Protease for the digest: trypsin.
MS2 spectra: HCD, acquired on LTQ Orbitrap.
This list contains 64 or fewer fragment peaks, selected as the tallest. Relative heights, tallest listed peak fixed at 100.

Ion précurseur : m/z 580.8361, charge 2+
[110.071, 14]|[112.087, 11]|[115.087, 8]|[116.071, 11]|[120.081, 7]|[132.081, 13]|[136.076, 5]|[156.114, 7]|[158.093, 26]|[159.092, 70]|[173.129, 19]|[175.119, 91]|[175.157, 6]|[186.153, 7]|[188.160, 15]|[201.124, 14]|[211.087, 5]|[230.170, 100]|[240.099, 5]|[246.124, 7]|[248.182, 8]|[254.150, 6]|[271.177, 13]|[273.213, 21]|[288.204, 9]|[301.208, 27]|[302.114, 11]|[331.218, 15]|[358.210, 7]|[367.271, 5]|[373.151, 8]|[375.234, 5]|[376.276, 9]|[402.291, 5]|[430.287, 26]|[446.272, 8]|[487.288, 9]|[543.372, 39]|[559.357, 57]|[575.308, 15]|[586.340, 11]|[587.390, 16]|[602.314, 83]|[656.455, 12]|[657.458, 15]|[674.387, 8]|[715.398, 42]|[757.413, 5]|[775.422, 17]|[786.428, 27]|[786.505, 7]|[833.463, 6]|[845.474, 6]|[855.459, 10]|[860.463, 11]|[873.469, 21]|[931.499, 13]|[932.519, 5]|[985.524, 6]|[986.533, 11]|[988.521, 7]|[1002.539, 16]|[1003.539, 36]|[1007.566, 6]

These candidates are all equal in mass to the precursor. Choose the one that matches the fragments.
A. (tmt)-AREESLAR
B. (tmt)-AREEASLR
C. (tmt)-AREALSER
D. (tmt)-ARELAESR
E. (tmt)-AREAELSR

B
Matched b and y ions stand at 8 for A, 12 for B, 6 for C, 6 for D and 8 for E.

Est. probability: 0.99
Assigned peaks:
  230.17 intact tag
  175.12 y1
  715.40 b4
  786.43 b5
  301.21 b1
  158.09 y1-NH3
  873.47 b6
  273.21 a1
  575.31 y5
  271.18 y2-NH3
  860.46 y7
  112.09 imm R-NH3
  586.34 b3
  986.53 b7
  855.46 b6-H2O
  288.20 y2
  446.27 y4
  358.21 y3-NH3
  845.47 a6
  375.23 y3